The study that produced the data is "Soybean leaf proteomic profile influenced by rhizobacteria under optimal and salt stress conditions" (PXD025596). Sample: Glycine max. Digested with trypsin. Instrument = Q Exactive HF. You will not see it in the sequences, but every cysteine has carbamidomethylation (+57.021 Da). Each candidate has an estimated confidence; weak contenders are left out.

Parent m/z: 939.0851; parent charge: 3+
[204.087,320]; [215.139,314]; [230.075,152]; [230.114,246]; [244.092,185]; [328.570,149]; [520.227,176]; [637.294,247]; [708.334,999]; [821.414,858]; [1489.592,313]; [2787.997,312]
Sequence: HAEALDAITQYLDMGTYSEWDEEK (about even)
Peak identities: 708.33: b7, 821.41: b8, 215.14: internal IT, 1489.59: y12, 637.29: b6, 230.11: internal TQ, 520.23: y4